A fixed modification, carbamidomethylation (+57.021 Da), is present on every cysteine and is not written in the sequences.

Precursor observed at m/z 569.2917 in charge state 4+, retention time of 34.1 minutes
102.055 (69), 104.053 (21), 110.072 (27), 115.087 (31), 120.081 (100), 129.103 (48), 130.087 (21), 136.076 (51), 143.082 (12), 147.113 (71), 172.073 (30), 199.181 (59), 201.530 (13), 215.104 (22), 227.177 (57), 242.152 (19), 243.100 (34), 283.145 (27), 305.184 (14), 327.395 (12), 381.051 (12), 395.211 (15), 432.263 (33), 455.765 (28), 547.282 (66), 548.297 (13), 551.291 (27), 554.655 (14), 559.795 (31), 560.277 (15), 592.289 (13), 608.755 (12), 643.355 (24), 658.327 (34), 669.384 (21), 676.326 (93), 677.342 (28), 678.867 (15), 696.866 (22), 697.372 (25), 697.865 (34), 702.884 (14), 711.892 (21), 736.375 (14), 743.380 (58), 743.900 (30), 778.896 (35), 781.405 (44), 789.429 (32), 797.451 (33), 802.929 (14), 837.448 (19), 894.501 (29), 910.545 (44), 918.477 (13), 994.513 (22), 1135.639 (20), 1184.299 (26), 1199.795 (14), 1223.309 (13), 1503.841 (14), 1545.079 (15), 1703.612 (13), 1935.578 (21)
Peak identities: y(1) +K 147.113 | y(3) +ER 432.263 | y(4) +D 547.282 | y(5) +E 676.326 | y(6)²⁺ +L 395.211 | b(2) +QL 242.152 | b(11)²⁺ 678.867 | b(12)²⁺ +E 743.380 | y(1)-H2O 129.103 | y(1)-NH3 130.087 | y(5)-H2O 658.327 | Imm-E 102.055 | Imm-M 104.053
Call: QLVRQVREM(+15.99)EAELEDERK, good, 90%
Formula: C93H160N30O34S; Intensity explained: 30%; Cleavages seen: 7 of 17; Taxon: Homo sapiens; Neutral mass: 2273.138 Da; Stretches of unproven order: Q1-L2, V3-A11, E16-R17

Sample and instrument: This one is from Homo sapiens. Digestion enzyme: trypsin. How were the ions fragmented? By HCD.